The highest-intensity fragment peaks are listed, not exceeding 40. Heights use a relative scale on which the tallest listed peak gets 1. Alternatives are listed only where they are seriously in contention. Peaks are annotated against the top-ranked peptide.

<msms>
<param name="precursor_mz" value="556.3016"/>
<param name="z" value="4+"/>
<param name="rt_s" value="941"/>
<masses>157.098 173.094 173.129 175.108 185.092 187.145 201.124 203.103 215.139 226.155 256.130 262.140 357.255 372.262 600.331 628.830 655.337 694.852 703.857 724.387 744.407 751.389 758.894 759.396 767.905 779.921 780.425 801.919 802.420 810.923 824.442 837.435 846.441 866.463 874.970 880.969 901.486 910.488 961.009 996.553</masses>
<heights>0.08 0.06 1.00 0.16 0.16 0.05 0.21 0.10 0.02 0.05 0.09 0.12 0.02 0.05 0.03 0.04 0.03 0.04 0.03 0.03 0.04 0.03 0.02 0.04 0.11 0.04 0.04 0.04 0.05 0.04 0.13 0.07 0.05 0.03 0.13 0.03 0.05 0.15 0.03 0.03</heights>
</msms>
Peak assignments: y2 = 262.140; y12²⁺ = 724.387; y13²⁺ = 767.905; y15²⁺ = 874.970; y16²⁺ = 910.488; y17²⁺ = 961.009; b2 = 201.124; y13-H2O²⁺ = 758.894; y13-NH3²⁺ = 759.396; y15-NH3²⁺ = 866.463; y16-H2O²⁺ = 901.486; a2 = 173.129; internal GV = 157.098; internal TA = 173.094; internal TT-CO = 175.108; internal TT-H2O = 185.092; internal TL-CO = 187.145; internal TT = 203.103; internal TL = 215.139
Rank 1: TVTTATLSGVRPVDRYKDDK, 90%
Modified residues: none | Formula: C95H160N28O33 | Error: +3.2 ppm | Matched intensity: 73% | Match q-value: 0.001 | Protein: Lipoprotein (NITMOv2_3178, A0A0K2GG27) | Location: 115-134 | Organism: Nitrospira moscoviensis | Stretches of unproven order: T1-V2, T6-L7, G9-D18, D19-K20

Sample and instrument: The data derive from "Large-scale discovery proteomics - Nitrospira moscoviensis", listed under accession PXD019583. The sample under study is from Nitrospira moscoviensis. The sample: strain: M-1; genome: NZ_CP011801.1; material: cells; medium: NOB mineral salts medium with nitrite; setting: membrane bioreactor, steady state; extract: membrane protein fraction (DDM solubilised). The enzyme used for digestion was trypsin. What were the spectra measured on? Q Exactive.